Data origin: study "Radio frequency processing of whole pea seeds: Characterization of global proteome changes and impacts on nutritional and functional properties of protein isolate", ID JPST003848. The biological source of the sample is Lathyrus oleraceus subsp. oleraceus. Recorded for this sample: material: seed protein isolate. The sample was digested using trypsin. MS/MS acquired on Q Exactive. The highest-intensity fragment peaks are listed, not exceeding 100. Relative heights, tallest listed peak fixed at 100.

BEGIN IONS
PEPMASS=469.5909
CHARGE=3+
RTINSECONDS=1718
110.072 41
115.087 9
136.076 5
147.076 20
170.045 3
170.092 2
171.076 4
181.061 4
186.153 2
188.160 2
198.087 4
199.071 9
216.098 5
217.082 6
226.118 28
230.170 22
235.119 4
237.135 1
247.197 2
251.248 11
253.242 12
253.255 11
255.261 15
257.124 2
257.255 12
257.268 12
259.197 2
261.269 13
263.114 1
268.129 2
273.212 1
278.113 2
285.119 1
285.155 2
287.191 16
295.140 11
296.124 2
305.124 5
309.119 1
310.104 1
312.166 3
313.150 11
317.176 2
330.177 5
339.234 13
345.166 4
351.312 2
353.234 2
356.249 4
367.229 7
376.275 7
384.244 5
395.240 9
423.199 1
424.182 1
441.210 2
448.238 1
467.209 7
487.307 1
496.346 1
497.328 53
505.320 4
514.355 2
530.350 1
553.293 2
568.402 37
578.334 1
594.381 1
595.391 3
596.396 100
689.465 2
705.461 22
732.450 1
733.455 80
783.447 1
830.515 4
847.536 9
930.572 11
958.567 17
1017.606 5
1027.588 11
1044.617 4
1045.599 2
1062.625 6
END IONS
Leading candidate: [TMT6plex]-GPLVHPQSQSQ, probability 99%
PTMs: a TMT 6/10/11-plex tag on the N-terminus
Monoisotopic mass: 1405.7517 Da
Mass error: -0.6 ppm
Explained intensity: 68%
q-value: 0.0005
Source protein: Legumin K (LEGK, P05693)
Position in protein: 338-348
Species: Pisum sativum
Stretches of unproven order: Q9-S10
Fragment annotation:
110.072 → imm. H
147.076 → y1
216.098 → y2-H2O
217.082 → y2-NH3
226.118 → int(PQ)
230.170 → cleaved tag
235.119 → int(HP)
237.135 → int(VH)
259.197 → a1
287.191 → b1
295.140 → int(PQS-H2O)
313.150 → int(PQS)
356.249 → a2
367.229 → b5^2
384.244 → b2
441.210 → int(PQSQ)
497.328 → b3
568.402 → a4
596.396 → b4
705.461 → a5
733.455 → b5
830.515 → b6
930.572 → a7
958.567 → b7
1017.606 → a8
1027.588 → b8-H2O
1045.599 → b8